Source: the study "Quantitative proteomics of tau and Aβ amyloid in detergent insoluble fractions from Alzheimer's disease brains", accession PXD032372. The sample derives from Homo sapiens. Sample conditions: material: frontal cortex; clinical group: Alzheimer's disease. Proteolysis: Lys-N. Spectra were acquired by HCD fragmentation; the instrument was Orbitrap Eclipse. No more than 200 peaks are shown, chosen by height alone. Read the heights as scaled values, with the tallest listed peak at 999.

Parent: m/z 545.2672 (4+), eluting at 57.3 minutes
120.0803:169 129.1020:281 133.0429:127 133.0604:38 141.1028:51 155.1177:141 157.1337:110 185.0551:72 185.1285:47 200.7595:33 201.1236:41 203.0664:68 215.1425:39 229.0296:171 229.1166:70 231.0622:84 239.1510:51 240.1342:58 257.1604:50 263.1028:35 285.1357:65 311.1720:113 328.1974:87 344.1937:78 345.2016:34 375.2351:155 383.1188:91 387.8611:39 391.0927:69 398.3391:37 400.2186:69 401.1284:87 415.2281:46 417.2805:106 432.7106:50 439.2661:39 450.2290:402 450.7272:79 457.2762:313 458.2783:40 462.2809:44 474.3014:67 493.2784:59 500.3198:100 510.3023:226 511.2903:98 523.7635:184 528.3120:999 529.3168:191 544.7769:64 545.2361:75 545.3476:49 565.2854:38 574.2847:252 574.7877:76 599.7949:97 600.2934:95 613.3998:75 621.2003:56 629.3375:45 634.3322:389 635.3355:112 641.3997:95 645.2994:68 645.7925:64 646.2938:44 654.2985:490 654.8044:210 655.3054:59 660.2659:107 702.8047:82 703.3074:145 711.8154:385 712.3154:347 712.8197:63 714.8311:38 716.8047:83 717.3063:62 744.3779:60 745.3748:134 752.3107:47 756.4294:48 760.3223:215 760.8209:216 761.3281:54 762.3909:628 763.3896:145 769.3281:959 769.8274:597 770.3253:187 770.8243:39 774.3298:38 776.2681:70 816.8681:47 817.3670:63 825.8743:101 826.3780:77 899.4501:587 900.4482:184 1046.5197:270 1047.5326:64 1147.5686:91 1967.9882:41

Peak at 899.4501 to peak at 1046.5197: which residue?
The observed gap, 147.0696, agrees with the residue mass of phenylalanine (F), 147.0684.

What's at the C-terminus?
S, serine.

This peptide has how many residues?
Its length is 18 residues.

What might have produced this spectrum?
KQSIAIDDC(+57.02)TFHQC(+57.02)VRLS (99%)

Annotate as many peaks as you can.
120.0803,b2-18^2
133.0429,Imm-C(cam)
157.1337,internal IA-28
185.1285,internal IA
201.1236,y2-18
203.0664,internal DD-28
229.1166,internal ID
231.0622,internal DD
239.1510,b2-18
240.1342,b2-17
257.1604,b2
285.1357,internal FH
344.1937,b3
375.2351,y3
391.0927,internal DDC(+57.02)
400.2186,internal QSIA
439.2661,b4-18
450.2290,y7^2
450.7272,y7^2 isotope
457.2762,b4
458.2783,b4 isotope
474.3014,y4
500.3198,a5
510.3023,b5-18
511.2903,b5-17
523.7635,y8^2
528.3120,b5
529.3168,b5 isotope
565.2854,y9-18^2
574.2847,y9^2
574.7877,y9^2 isotope
613.3998,a6
634.3322,y5
635.3355,y5 isotope
641.3997,b6
645.2994,y10-18^2
645.7925,y10-17^2
646.2938,y10-17^2 isotope
654.2985,y10^2
654.8044,y10^2 isotope
655.3054,y10^2 2nd isotope
702.8047,y11-18^2
703.3074,y11-17^2
711.8154,y11^2
712.3154,y11^2 isotope
712.8197,y11^2 2nd isotope
744.3779,y6-18
756.4294,b7
760.3223,y12-18^2
760.8209,y12-18^2 isotope
761.3281,y12-18^2 2nd isotope
762.3909,y6
763.3896,y6 isotope
769.3281,y12^2
769.8274,y12^2 isotope
770.3253,y12^2 2nd isotope
770.8243,y12^2 3rd isotope
816.8681,y13-18^2
817.3670,y13-18^2 isotope
825.8743,y13^2
826.3780,y13^2 isotope
899.4501,y7
900.4482,y7 isotope
1046.5197,y8
1147.5686,y9